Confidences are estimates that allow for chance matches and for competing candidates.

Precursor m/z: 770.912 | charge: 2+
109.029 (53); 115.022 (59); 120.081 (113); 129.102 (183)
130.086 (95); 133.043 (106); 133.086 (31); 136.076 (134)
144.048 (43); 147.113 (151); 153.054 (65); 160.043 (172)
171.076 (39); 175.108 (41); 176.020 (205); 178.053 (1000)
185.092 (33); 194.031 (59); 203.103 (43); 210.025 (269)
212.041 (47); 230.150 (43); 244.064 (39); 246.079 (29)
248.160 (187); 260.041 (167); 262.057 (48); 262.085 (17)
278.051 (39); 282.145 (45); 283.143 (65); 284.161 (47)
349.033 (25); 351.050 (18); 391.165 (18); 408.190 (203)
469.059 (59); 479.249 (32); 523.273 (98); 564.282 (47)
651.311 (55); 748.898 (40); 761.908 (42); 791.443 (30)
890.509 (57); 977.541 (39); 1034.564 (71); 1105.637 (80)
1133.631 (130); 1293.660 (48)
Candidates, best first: {"TTVFRSVVSGVC[+57.0215]TK": "almost certain"}
Molecular formula: C66H113N19O21S | Theoretical neutral mass: 1539.8079 Da | Bonds covered: 8 of 13 | Measured neutral mass: 1539.809 Da | Order not shown by the fragments: V3-V7
Ions assigned: 147.11 = y1, 248.16 = y2, 408.19 = y3, 564.28 = y5, 651.31 = y6, 203.10 = b2, 791.44 = b7, 890.51 = b8, 977.54 = b9, 1034.56 = b10, 1133.63 = b11, 1293.66 = b12, 129.10 = y1-H2O, 130.09 = y1-NH3, 230.15 = y2-H2O, 391.17 = y3-NH3, 185.09 = b2-H2O, 284.16 = b3-H2O, 175.11 = a2, 1105.64 = a11, 761.91 = precursor-H2O++, 120.08 = immonium F, 133.04 = immonium C(cam)

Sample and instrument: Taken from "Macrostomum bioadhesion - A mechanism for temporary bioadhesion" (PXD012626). Origin (species): Macrostomum lignano. Recorded for this sample: strain: DV1; material: adhesive footprints. Digested with trypsin. Instrument = Q Exactive; fragmentation = HCD.